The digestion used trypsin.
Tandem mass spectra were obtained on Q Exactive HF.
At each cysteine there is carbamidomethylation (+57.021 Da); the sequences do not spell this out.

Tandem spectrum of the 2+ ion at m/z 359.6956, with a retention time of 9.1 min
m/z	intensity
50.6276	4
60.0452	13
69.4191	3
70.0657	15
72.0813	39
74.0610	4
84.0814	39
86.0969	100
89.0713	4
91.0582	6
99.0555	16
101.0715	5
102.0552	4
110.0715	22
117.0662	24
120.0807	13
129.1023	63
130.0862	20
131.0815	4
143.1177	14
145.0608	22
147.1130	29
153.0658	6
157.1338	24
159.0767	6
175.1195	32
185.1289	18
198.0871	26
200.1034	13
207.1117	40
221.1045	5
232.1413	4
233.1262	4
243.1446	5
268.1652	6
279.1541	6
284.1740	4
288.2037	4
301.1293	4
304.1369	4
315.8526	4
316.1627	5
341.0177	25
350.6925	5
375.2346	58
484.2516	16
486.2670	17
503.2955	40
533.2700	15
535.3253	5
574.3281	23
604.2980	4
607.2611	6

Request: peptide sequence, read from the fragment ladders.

Charge 2+ and m/z 359.6956 put the neutral mass of the precursor at 717.377 Da.

The y series is read from the C-terminus and starts from water plus a proton (19.018):
y1 175.1195: +156.1017 = R
y2 288.2037: +113.0842 = L/I
y3 375.2346: +87.0309 = S
y4 503.2955: +128.0609 = Q
y5 574.3281: +71.0326 = A
MH+ - last y ion: 144.06 = a gap that could be G + S

So far the sequence reads <144.06>AQSLR, with masses in place of the unread parts. L is written for L/I.

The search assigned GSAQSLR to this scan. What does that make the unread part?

GS weighs 144.053, for the gap of 144.06.
Whole peptide: calculated 717.377 Da, measured 717.377.

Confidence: 0.99
Peak identities:
  175.1195 y1
  288.2037 y2
  375.2346 y3
  503.2955 y4
  574.3281 y5
  145.0608 b2
  486.2670 y4-NH3
  243.1446 y4-H2O(2+)
  279.1541 y5-NH3(2+)
  198.0871 b3-H2O
  117.0662 a2
  350.6925 prec-H2O(2+)
  131.0815 SA-CO internal
  159.0767 SA internal
  200.1034 AQ internal
  60.0452 immonium S
  86.0969 immonium L/I
  101.0715 immonium Q